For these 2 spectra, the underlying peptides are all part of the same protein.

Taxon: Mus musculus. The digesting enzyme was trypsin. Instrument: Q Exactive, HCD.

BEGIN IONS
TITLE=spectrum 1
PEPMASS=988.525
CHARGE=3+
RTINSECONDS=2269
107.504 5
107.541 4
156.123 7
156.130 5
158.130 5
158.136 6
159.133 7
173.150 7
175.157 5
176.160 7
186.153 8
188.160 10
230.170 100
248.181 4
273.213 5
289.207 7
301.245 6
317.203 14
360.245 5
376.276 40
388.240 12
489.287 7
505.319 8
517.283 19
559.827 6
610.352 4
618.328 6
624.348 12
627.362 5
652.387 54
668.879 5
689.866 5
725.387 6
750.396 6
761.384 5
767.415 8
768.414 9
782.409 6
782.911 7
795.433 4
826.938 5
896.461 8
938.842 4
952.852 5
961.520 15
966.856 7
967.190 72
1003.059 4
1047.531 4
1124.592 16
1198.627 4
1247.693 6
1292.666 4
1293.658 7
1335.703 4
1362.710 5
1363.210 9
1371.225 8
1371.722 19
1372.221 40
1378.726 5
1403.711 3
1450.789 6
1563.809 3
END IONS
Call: [+229.1629]-SAETE[+14.0157]K[+229.1629]EMANM[+15.9949]K[+229.1629]EDFEK[+229.1629]
Confidence: 90%
Other possibilities: n/a
Fragment assignments:
mz,ion
230.170,whole tag
289.207,a_1
317.203,b_1
360.245,a_2
376.276,y_1
388.240,b_2
489.287,a_3
505.319,y_2
517.283,b_3
559.827,b_6++
618.328,b_4
624.348,b_7++
627.362,y_6++
652.387,y_3
689.866,b_8++
725.387,b_9++
761.384,b_5
767.415,y_4
782.409,b_10++
782.911,b_10++ isotope
896.461,y_5
967.190,p-CH4SO+++
1247.693,b_7
1378.726,b_8
1450.789,y_8-CH4SO
1563.809,b_10

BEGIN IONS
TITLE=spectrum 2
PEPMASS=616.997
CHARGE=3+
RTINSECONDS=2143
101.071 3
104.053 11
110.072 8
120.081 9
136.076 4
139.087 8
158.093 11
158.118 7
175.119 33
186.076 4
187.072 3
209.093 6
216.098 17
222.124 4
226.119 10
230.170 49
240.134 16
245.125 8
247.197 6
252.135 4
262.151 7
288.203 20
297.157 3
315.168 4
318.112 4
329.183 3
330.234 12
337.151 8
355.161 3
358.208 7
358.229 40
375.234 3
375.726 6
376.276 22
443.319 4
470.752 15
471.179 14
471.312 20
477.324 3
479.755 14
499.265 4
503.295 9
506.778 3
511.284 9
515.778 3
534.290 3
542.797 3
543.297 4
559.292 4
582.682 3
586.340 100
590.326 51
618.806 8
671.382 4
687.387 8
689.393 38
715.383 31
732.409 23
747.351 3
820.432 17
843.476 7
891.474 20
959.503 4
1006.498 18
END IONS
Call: QLDEK[+229.1629]DAMVSQLSR
Confidence: 99%
Other possibilities: n/a
Fragment assignments:
mz,ion
101.071,a_1
104.053,M immonium
158.093,y_1-NH3
175.119,y_1
230.170,whole tag
245.125,y_2-NH3
262.151,y_2
297.157,int VSQ-H2O
315.168,int VSQ
318.112,int DAM
329.183,a_3
358.208,y_3-NH3
375.234,y_3
470.752,b_6-H2O++
479.755,b_6++
503.295,y_4
590.326,y_5
671.382,y_6-H2O
689.393,y_6
820.432,y_7
843.476,b_5
891.474,y_8
1006.498,y_9

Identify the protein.
Myosin-4 (Myh4, Q5SX39).